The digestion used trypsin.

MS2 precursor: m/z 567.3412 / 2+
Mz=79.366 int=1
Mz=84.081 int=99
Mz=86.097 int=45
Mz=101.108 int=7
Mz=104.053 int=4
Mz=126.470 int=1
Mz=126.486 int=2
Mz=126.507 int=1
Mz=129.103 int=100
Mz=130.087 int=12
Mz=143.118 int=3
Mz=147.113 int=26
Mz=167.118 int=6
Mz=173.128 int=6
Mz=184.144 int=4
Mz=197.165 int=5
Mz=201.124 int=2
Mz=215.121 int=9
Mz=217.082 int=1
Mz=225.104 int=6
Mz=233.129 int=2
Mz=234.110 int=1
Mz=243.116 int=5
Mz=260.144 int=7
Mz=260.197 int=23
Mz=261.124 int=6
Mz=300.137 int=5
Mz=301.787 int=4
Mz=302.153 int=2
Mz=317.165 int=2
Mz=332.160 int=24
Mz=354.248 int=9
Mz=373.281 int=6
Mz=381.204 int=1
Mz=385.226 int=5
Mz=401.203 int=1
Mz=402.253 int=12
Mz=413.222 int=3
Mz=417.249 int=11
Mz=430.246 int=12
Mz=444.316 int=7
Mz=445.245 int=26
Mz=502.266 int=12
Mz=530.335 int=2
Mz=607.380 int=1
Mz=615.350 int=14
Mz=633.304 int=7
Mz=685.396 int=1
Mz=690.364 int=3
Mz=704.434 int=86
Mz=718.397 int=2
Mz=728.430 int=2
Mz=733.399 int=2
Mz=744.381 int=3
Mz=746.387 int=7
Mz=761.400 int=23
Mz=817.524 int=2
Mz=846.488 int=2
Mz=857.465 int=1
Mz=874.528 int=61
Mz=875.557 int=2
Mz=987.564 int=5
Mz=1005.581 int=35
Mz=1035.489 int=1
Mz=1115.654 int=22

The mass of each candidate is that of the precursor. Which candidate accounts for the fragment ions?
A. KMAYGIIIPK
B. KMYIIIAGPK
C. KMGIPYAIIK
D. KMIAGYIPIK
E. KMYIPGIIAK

Choice C, KMGIPYAIIK. Matched b and y fragment ions: 6 for A, 6 for B, 16 for C, 6 for D and 7 for E.

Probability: 99%
Fragment assignments:
147.113 y1
260.197 y2
373.281 y3
444.316 y4
607.380 y5
704.434 y6
817.524 y7
874.528 y8
1005.581 y9
260.144 b2
317.165 b3
430.246 b4
690.364 b6
761.400 b7
381.204 b7^2
987.564 b9
129.103 y1-H2O
130.087 y1-NH3
243.116 b2-NH3
300.137 b3-NH3
413.222 b4-NH3
744.381 b7-NH3
857.465 b8-NH3
101.108 a1
402.253 a4
233.129 int. PY-CO
261.124 int. PY
302.153 int. MGI
332.160 int. PYA
445.245 int. IPYA
84.081 imm K-NH3
86.097 imm L/I
104.053 imm M